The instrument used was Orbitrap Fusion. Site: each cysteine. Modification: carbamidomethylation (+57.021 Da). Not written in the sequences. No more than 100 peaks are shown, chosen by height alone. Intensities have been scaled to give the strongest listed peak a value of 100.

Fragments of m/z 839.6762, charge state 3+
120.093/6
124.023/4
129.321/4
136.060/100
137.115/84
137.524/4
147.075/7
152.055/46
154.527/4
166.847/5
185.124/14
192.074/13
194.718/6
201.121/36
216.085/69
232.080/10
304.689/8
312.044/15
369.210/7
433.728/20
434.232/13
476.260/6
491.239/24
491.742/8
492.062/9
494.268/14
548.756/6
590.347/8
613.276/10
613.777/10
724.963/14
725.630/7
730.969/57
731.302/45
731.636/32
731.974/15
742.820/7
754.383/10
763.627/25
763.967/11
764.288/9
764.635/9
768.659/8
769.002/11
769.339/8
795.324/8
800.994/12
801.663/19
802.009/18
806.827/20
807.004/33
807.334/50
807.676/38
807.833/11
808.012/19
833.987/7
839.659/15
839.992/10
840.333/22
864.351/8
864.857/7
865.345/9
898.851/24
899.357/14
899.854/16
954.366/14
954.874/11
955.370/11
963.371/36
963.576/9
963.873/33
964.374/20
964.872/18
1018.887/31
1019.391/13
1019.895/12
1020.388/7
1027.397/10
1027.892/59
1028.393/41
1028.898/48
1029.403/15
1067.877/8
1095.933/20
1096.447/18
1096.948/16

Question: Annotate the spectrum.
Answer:
y1+ +R[Label:13C(6)15N(4)]: 185.12
y5++: 304.69
y6++ +E: 369.21
y7++ +E: 433.73
y8++ +D: 491.24
y9++ +D: 548.76
y10++ +E: 613.28
y13++ +EEE: 806.83
y14++ +D: 864.35
y18+++: 763.63
b4+: 494.27
y5-H2O+: 590.35
y15-H3PO4++: 898.85
y16-H3PO4++: 963.37
y17-H3PO4++: 1027.89
y17-H2O++: 1067.88
b4-H2O+: 476.26
a2+: 201.12
precursor-H3PO4+++: 807.00
precursor-NH3+++: 833.99
precursor+++: 839.66
y7++ isotope: 434.23
y8++ isotope: 491.74
y10++ isotope: 613.78
y18+++ isotope: 763.97
precursor-H3PO4+++ isotope: 807.33
precursor-H3PO4+++ 2nd isotope: 807.68
precursor-H3PO4+++ 3rd isotope: 808.01
precursor+++ isotope: 839.99
precursor+++ 2nd isotope: 840.33
y14++ isotope: 864.86
y14++ 2nd isotope: 865.35
y15-H3PO4++ isotope: 899.36
y15-H3PO4++ 2nd isotope: 899.85
y16-H3PO4++ isotope: 963.87
y16-H3PO4++ 2nd isotope: 964.37
y16-H3PO4++ 3rd isotope: 964.87
y17-H3PO4++ isotope: 1028.39
y17-H3PO4++ 2nd isotope: 1028.90
y17-H3PO4++ 3rd isotope: 1029.40

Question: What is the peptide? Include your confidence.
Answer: DIK[Label:13C(6)15N(2)]EES[Phospho]DEEEEDDEESGR[Label:13C(6)15N(4)]LR[Label:13C(6)15N(4)]
Probability: 0.99